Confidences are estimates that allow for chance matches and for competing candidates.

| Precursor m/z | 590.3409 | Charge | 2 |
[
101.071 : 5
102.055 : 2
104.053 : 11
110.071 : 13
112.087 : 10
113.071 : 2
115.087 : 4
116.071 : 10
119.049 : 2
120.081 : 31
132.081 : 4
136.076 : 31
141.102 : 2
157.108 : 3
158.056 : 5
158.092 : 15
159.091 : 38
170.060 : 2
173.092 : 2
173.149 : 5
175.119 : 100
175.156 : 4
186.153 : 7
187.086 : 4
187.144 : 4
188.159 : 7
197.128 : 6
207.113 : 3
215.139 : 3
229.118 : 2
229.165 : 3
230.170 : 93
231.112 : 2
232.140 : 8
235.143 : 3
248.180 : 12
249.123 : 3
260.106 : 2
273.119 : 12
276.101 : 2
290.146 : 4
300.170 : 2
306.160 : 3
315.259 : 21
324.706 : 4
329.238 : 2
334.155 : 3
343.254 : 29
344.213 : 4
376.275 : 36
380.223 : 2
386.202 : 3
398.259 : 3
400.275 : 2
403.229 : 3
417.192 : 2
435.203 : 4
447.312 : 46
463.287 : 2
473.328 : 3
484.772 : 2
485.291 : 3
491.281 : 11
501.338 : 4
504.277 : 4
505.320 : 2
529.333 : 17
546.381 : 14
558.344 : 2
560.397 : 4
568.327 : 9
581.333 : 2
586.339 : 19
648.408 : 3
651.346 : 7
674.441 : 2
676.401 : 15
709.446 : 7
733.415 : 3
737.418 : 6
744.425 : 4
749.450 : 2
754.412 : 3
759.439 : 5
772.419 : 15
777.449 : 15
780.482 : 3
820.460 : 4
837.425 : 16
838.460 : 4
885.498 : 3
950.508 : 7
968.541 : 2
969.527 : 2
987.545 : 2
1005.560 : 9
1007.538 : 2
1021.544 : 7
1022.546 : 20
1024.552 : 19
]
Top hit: [+229.1629]-LWFTIDR, probability 99%
Modified residues: a TMT 6/10/11-plex tag on the N-terminus
Calculated monoisotopic mass: 1178.6651 Da
Precursor error: +1.8 ppm
Backbone bonds with an ion: 6 of 6
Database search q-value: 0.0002
Species: Oreochromis niloticus
Peak labels: 112.09 = R-NH3 immonium; 120.08 = F immonium; 157.11 = y(1)-H2O+; 158.09 = y(1)-NH3+; 159.09 = W immonium; 175.12 = y(1)+; 230.17 = intact tag; 273.12 = y(2)-NH3+; 290.15 = y(2)+; 315.26 = a(1)+; 343.25 = b(1)+; 386.20 = y(3)-NH3+; 403.23 = y(3)+; 417.19 = internal WFT-H2O; 435.20 = internal WFT; 501.34 = a(2)+; 504.28 = y(4)+; 529.33 = b(2)+; 581.33 = precursor-H2O++; 648.41 = a(3)+; 651.35 = y(5)+; 676.40 = b(3)+; 749.45 = a(4)+; 759.44 = b(4)-H2O+; 777.45 = b(4)+; 837.43 = y(6)+; 987.55 = b(6)-H2O+; 1005.56 = b(6)+

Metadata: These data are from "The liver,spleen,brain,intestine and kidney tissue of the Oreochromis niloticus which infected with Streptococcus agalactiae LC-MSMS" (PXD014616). The origin of the sample is Oreochromis niloticus niloticus. Sample details: fraction: 10. The protease here was trypsin. Instrument and fragmentation method: Q Exactive, HCD.